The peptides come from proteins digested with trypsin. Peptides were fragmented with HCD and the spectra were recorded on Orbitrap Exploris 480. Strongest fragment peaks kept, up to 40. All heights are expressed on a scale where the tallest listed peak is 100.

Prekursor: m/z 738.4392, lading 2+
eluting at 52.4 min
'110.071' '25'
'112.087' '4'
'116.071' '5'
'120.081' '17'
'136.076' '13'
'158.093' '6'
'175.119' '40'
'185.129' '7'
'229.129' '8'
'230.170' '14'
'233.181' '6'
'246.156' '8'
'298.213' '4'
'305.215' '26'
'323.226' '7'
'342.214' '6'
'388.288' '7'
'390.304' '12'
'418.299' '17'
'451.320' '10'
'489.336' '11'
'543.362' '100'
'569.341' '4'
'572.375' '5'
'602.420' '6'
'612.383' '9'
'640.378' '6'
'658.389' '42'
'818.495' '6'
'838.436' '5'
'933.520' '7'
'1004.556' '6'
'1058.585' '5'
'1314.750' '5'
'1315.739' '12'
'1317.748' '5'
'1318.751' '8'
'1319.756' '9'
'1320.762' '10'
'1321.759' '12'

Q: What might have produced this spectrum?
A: [+304.2071]-IALTDN[+0.9840]ALIAR [0.99]

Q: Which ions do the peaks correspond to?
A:
mz,ion
543.362,y5
658.389,y6
175.119,y1
305.215,whole tag
418.299,b1
390.304,a1
489.336,b2
229.129,y2-NH3
246.156,y2
185.129,int AL
933.520,b6
158.093,y1-NH3
818.495,b5
1004.556,b7
602.420,b3
342.214,y3-NH3
1058.585,y10
112.087,imm(R-NH3)
298.213,int ALI

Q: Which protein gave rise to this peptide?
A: Large ribosomal subunit protein uL30 (RPL7, P18124), residues 167 to 177.

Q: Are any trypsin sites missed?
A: None.

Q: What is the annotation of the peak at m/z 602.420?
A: m/z 602.420 is identified as b3, representing the first 3 residues (IAL), charge 1+.